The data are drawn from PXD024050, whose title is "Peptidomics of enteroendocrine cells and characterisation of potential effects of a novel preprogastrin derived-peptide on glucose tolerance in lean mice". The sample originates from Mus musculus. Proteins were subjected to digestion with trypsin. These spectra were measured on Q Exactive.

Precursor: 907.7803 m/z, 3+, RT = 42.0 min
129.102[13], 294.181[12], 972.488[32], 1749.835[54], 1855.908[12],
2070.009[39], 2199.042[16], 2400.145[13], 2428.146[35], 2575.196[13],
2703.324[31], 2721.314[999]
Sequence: SRVVGNPFDSRTEQGPQVDETQFK - very likely, 90%
Formula: C116H181N35O41
Explained intensity: 98%
Bonds covered: 6 of 23
From protein: Aldehyde dehydrogenase, mitochondrial (Aldh2, P47738)
Location: 347-370
Order not fixed by the main ion series: S1-D9, S10-Q17, V18-D19, T21-Q22
Peak labels: y1-H2O = 129.102; y2 = 294.181; b9 = 972.488; y15 = 1749.835; b17 = 1855.908; b19 = 2070.009; b20 = 2199.042; a22 = 2400.145; b22 = 2428.146; b23 = 2575.196; precursor = 2721.314